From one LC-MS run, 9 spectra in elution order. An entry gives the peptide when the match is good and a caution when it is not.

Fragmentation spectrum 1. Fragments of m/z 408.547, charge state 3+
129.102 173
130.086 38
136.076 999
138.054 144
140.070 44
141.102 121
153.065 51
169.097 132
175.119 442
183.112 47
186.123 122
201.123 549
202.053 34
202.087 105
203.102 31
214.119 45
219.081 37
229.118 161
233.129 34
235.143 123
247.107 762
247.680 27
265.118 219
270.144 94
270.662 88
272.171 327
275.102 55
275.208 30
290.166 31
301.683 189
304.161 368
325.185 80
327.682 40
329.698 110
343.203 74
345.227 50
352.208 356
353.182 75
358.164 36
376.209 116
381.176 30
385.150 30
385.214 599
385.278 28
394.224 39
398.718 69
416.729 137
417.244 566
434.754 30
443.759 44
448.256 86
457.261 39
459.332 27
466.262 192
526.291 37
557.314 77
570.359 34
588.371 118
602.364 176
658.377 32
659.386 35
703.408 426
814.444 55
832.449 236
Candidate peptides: {"EYVETK[+57.0215]LER": "90%"}
Formula: C53H86N14O19
Order not shown by the fragments: E1-Y2
Fragment matches: 175.119 (y1), 304.161 (y2), 417.244 (y3), 602.364 (y4), 301.683 (y4^2+), 703.408 (y5), 352.208 (y5^2+), 832.449 (y6), 416.729 (y6^2+), 466.262 (y7^2+), 343.203 (y5-H2O^2+), 814.444 (y6-H2O), 457.261 (y7-H2O^2+), 275.102 (b2-H2O), 265.118 (a2), 201.123 (internal VE-CO), 229.118 (internal VE), 136.076 (imm. Y)

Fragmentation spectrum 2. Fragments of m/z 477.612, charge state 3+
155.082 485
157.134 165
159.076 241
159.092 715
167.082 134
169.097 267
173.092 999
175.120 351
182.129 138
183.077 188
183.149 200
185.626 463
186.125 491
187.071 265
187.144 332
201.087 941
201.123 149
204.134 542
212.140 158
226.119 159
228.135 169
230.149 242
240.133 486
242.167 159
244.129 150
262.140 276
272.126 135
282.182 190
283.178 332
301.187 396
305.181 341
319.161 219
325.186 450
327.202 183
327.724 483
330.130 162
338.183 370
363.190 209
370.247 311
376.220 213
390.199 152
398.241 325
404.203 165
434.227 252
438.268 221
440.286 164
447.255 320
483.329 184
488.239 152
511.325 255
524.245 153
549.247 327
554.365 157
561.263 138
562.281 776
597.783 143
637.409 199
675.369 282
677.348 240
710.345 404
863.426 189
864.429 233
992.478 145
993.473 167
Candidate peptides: {"AK[+57.0215]ILATTLDAATGK": "50%", "[+57.0215]-AKILATTLDAATGK": "25%"}
The fragments leave the site open.
Fragment matches (top candidate): 204.134 (y2), 305.181 (y3), 376.220 (y4), 447.255 (y5), 562.281 (y6), 675.369 (y7), 338.183 (y7^2+), 370.247 (b3), 185.626 (b3^2+), 483.329 (b4), 242.167 (b4^2+), 554.365 (b5), 186.125 (y2-H2O), 240.133 (b2-NH3), 226.119 (internal AAT-H2O), 244.129 (internal AAT)

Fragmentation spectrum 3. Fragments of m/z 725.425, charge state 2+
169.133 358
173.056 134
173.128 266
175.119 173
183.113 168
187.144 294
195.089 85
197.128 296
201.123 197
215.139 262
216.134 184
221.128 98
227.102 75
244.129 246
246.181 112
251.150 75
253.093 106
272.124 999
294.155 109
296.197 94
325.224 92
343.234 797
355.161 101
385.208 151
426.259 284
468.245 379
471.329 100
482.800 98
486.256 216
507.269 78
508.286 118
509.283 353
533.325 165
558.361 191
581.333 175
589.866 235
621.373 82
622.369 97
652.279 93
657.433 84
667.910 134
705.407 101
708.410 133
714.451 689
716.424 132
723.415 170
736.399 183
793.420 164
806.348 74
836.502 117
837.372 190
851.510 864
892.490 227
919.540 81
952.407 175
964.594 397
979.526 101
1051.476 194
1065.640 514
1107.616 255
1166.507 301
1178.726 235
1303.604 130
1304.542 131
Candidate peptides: {"DGVLTLHGVSKPVK": "99%"}
Formula: C65H112N18O19
Order not shown by the fragments: V13-K14
Fragment matches: 246.181 (y2), 343.234 (y3), 471.329 (y4), 558.361 (y5), 657.433 (y6), 714.451 (y7), 851.510 (y8), 426.259 (y8^2+), 964.594 (y9), 482.800 (y9^2+), 1065.640 (y10), 533.325 (y10^2+), 1178.726 (y11), 589.866 (y11^2+), 667.910 (y13^2+), 173.056 (b2), 272.124 (b3), 385.208 (b4), 486.256 (b5), 736.399 (b7), 793.420 (b8), 892.490 (b9), 979.526 (b10), 1107.616 (b11), 325.224 (y3-H2O), 468.245 (b5-H2O), 581.333 (b6-H2O), 244.129 (a3), 716.424 (precursor-H2O^2+), 169.133 (internal PV-CO), 187.144 (internal LT-CO), 195.089 (internal HG), 197.128 (internal PV), 215.139 (internal LT), 216.134 (internal SK), 251.150 (internal LH), 294.155 (internal HGV)

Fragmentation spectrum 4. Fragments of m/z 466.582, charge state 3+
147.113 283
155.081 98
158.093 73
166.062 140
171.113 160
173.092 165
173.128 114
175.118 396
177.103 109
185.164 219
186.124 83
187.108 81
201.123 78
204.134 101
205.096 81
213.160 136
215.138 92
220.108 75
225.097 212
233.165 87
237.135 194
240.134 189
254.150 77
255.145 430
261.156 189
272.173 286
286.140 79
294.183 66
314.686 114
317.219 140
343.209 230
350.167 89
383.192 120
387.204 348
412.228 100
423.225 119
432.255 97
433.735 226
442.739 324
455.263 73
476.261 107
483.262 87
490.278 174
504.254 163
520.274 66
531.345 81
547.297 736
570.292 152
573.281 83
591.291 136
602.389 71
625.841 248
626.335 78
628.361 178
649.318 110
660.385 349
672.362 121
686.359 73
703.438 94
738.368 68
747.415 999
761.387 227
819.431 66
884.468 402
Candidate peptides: {"FD[-18.0106]GLVHSIGFAPR": "80%"}
Fragment matches: 175.118 (y1), 272.173 (y2), 343.209 (y3), 490.278 (y4), 547.297 (y5), 660.385 (y6), 747.415 (y7), 884.468 (y8), 442.739 (y8^2+), 625.841 (y12^2+), 738.368 (b7), 158.093 (y1-NH3), 255.145 (y2-NH3), 433.735 (y8-H2O^2+), 483.262 (y9-H2O^2+), 171.113 (internal GL), 173.128 (internal SI-CO), 177.103 (internal GF-CO), 185.164 (internal LV-CO), 201.123 (internal SI), 205.096 (internal GF), 213.160 (internal LV), 225.097 (internal HS), 237.135 (internal VH)

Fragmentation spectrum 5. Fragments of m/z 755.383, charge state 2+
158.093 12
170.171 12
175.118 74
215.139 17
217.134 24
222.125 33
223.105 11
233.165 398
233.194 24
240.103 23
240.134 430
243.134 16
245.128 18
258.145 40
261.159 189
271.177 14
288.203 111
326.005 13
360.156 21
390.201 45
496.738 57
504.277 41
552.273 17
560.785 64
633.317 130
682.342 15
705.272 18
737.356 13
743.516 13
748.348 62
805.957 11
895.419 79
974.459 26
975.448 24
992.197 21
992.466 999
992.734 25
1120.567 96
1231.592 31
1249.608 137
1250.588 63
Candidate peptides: {"FIEKPFDESELR": "99%"}
Formula: C69H104N16O22
Order not shown by the fragments: F1-I2, S9-E10
Fragment matches: 175.118 (y1), 288.203 (y2), 504.277 (y4), 633.317 (y5), 748.348 (y6), 895.419 (y7), 992.466 (y8), 496.738 (y8^2+), 1120.567 (y9), 560.785 (y9^2+), 1249.608 (y10), 261.159 (b2), 390.201 (b3), 158.093 (y1-NH3), 271.177 (y2-NH3), 974.459 (y8-H2O), 975.448 (y8-NH3), 552.273 (y9-NH3^2+), 1231.592 (y10-H2O), 233.165 (a2), 215.139 (internal IE-CO), 217.134 (internal PF-CO), 240.134 (internal EK-H2O), 243.134 (internal IE), 245.128 (internal PF), 258.145 (internal EK), 360.156 (internal PFD), 705.272 (internal PFDESE)

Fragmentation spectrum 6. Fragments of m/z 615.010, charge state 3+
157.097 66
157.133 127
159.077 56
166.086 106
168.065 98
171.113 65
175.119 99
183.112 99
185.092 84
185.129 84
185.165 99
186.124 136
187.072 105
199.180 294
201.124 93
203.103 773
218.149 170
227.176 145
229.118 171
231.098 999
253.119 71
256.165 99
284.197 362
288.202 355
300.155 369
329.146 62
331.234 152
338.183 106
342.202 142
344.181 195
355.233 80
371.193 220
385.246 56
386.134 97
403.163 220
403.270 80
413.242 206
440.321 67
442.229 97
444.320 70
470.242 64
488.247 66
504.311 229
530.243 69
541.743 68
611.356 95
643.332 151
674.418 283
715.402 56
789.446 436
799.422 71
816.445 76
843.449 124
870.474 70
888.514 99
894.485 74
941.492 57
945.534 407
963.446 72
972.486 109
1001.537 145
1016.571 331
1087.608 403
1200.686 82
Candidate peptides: {"TELIDAIAAGVDGLTK[+57.0215]AK": "90%"}
Formula: C80H139N21O28
Order not shown by the fragments: T1-E2, I4-A6, G13-L14, A17-K18
Fragment matches: 218.149 (y2), 403.270 (y3), 504.311 (y4), 674.418 (y6), 789.446 (y7), 888.514 (y8), 945.534 (y9), 1016.571 (y10), 1087.608 (y11), 1200.686 (y12), 231.098 (b2), 344.181 (b3), 643.332 (b6), 201.124 (y2-NH3), 203.103 (a2), 157.097 (internal GV), 157.133 (internal AI-CO), 159.077 (internal DA-CO), 171.113 (internal GL), 185.129 (internal AI), 187.072 (internal DA), 199.180 (internal LI-CO), 227.176 (internal LI), 229.118 (internal ID), 256.165 (internal AIA), 300.155 (internal IDA), 329.146 (internal GVDG), 342.202 (internal LID), 371.193 (internal DAIA), 413.242 (internal LIDA)

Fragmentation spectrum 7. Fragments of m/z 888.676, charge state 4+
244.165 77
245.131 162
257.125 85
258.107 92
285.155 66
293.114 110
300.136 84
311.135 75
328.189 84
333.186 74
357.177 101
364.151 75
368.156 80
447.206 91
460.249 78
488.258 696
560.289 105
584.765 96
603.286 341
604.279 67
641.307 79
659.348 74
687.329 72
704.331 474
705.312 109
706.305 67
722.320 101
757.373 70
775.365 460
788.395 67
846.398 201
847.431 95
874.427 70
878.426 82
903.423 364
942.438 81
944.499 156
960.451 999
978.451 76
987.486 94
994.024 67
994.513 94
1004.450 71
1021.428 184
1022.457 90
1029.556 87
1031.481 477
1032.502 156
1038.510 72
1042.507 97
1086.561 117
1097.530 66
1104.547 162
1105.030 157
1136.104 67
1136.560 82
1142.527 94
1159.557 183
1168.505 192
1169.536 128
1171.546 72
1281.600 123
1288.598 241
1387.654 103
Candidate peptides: no reliable match

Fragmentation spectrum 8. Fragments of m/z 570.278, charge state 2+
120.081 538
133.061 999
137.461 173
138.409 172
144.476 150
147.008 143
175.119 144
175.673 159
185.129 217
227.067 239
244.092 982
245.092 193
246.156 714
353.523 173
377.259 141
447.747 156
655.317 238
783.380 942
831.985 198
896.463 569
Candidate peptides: {"DQLGAFFDAR": "99%"}
Formula: C51H74N14O16
Order not shown by the fragments: D1-Q2, G4-A5, F6-D8
Fragment matches: 175.119 (y1), 246.156 (y2), 655.317 (y5), 783.380 (y7), 896.463 (y8), 244.092 (b2), 227.067 (b2-NH3), 120.081 (imm. F)

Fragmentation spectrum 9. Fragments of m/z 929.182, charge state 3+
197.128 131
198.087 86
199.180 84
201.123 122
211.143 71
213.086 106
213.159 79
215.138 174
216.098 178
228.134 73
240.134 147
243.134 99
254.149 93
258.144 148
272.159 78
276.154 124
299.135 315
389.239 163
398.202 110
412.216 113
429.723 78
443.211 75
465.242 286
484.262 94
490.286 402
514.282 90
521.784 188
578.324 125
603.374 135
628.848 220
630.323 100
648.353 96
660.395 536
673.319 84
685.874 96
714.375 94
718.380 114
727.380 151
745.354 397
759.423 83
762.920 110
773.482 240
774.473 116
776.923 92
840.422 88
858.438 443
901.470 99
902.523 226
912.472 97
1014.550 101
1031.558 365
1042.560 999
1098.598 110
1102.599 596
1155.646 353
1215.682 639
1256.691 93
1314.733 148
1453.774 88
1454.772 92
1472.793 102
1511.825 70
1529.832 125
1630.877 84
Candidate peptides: {"[+57.0215]-KAMLEDIAILTGGTVIAEEIGLTLEK": "50%", "K[+57.0215]AMLEDIAILTGGTVIAEEIGLTLEK": "25%"}
The fragments leave the site open.
Fragment matches (top candidate): 276.154 (y2), 389.239 (y3), 490.286 (y4), 603.374 (y5), 660.395 (y6), 773.482 (y7), 902.523 (y8), 1031.558 (y9), 1102.599 (y10), 1215.682 (y11), 1314.733 (y12), 1529.832 (y15), 1630.877 (y16), 630.323 (b5), 745.354 (b6), 858.438 (b7), 429.723 (b7^2+), 465.242 (b8^2+), 1042.560 (b9), 521.784 (b9^2+), 1155.646 (b10), 578.324 (b10^2+), 1256.691 (b11), 628.848 (b11^2+), 685.874 (b13^2+), 258.144 (y2-H2O), 1014.550 (y9-NH3), 1511.825 (y15-H2O), 240.134 (b2-NH3), 484.262 (b4-NH3), 840.422 (b7-H2O), 648.353 (b12-H2O^2+), 1453.774 (b14-H2O), 1454.772 (b14-NH3), 727.380 (b14-H2O^2+), 776.923 (b15-H2O^2+), 197.128 (internal LT-H2O), 198.087 (internal TGG-H2O), 201.123 (internal TV), 213.159 (internal VI), 215.138 (internal LT), 216.098 (internal TGG), 243.134 (internal LE), 254.149 (internal LTG-H2O), 272.159 (internal LTG), 443.211 (internal IAEE)

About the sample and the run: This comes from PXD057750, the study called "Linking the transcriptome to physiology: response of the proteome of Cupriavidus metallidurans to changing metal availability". The biological material was derived from Cupriavidus metallidurans CH34. Recorded for this sample: medium: Tris-buffered mineral salt medium with sodium gluconate. Proteins were digested with trypsin. The instrument in this experiment was Orbitrap Exploris 480; ions were fragmented by HCD.